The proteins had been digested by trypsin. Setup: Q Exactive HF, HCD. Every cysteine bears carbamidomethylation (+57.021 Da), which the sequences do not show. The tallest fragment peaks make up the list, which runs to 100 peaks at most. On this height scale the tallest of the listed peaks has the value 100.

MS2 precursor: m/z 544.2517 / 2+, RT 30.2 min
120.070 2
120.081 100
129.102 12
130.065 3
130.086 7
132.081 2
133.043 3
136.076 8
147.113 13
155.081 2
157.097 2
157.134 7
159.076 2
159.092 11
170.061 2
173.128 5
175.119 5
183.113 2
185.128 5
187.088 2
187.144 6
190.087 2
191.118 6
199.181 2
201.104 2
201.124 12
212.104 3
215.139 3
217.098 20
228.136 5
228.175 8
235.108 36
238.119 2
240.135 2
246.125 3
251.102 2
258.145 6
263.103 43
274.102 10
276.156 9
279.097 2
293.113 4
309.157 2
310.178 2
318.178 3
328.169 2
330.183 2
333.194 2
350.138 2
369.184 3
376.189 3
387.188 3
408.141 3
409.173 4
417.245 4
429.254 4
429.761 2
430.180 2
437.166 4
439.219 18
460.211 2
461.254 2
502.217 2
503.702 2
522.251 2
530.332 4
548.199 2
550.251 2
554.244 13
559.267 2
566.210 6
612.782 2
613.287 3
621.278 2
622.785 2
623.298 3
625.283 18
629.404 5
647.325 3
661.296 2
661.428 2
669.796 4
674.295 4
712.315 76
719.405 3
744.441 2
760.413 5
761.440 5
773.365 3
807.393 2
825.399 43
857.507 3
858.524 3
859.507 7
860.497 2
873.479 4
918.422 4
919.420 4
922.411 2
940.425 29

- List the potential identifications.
  FDISADYEK
Posterior probability: 99%

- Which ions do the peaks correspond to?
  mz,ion
120.081,imm. F
712.315,y6
825.399,y7
263.103,b2
235.108,a2
940.425,y8
625.283,y5
439.219,y3
554.244,y4
147.113,y1
201.124,internal IS
129.102,y1-18
274.102,internal SAD
276.156,y2
136.076,imm. Y
130.086,y1-17
258.145,y2-18
173.128,internal IS-28
437.166,internal SADY
293.113,internal YE
387.188,internal DISA
408.141,internal DYE
376.189,b3
159.076,internal SA
922.411,y8-18
807.393,y7-18
183.113,internal IS-18
251.102,internal DY-28
279.097,internal DY

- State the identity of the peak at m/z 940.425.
  The identity of the m/z 940.425 peak is y8: the last 8 residues (DISADYEK), charge 1+.